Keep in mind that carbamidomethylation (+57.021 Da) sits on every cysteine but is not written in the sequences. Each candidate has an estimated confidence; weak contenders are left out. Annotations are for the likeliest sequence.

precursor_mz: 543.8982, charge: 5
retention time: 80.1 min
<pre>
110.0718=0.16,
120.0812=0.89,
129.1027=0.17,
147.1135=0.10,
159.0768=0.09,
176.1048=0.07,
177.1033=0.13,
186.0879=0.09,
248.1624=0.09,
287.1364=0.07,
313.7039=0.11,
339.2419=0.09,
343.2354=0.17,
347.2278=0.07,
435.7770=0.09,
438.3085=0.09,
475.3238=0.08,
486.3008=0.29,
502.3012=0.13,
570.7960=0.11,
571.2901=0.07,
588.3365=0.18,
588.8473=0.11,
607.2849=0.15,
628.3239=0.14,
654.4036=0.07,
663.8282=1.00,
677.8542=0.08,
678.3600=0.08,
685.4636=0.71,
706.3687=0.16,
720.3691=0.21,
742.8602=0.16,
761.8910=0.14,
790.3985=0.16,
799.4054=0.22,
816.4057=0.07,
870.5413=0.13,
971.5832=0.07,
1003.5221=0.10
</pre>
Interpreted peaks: 147.1135 is y(1), 248.1624 is y(2), 347.2278 is y(3), 475.3238 is y(4), 685.4636 is y(6), 343.2354 is y(6)++, 870.5413 is y(8), 435.7770 is y(8)++, 971.5832 is y(9), 486.3008 is y(9)++, 588.3365 is y(11)++, 654.4036 is b(6), 1003.5221 is b(9), 570.7960 is b(10)++, 663.8282 is b(12)++, 720.3691 is b(13)++, 799.4054 is b(15)++, 129.1027 is y(1)-H2O, 761.8910 is b(14)-H2O++, 159.0768 is int(TG), 186.0879 is int(GQ), 287.1364 is int(TGQ), 339.2419 is int(PLK), 438.3085 is int(PLKV), 110.0718 is H immonium, 120.0812 is F immonium
Best hit: LGIRDVFSDHADLTGFTGQPLKVTK
Est. probability: 0.99
Mass error: +5.7 ppm
Share of listed intensity explained: 77%
Source protein: Alpha-1-antiproteinase 2-like (LOC110090680, A0A6J0VH69)
Location: 317-341
Organism: Pogona vitticeps

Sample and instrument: Organisms in this study: Anolis carolinensis and Pogona vitticeps. The sample: material: back skin. Protein digestion was performed with trypsin. Instrument: Orbitrap Exploris 480, HCD.